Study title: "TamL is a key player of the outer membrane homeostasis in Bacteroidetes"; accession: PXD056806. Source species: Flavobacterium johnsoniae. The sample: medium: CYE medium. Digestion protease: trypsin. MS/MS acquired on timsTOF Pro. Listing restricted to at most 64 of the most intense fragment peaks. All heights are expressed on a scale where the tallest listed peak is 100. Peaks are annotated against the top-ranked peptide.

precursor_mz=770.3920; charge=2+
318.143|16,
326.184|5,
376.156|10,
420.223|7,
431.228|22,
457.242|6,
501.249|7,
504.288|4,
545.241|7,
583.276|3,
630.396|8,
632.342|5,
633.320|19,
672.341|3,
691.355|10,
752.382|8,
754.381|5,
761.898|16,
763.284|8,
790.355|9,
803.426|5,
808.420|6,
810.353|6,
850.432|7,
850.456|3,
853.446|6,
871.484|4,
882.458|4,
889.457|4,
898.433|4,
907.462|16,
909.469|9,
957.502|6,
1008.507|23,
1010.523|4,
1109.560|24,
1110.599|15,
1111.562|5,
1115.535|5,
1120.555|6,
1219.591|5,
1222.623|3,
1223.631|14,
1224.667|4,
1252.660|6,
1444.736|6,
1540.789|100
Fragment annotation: {"y3 +WSK": 420.223, "y4 +Y": 583.276, "y7 +PGI": 850.456, "y8 +G": 907.462, "y9 +T": 1008.507, "y10 +T": 1109.560, "y11 +L": 1222.623, "b3 +PGY": 318.143, "b4 +L": 431.228, "b6 +TT": 633.320, "b10": 957.502, "b11 +Y": 1120.555, "y8-H2O": 889.457, "b7-H2O": 672.341}
Putative peptide: PGYLTTGPGIYWSK (prob. 0.99)
Monoisotopic mass: 1538.7769 Da
Precursor mass error: -4.9 ppm
Matched intensity: 32%
Bonds covered: 7 of 13
Observed mass: 1538.769 Da
Order not shown by the fragments: P1-Y3, P8-I10, W12-K14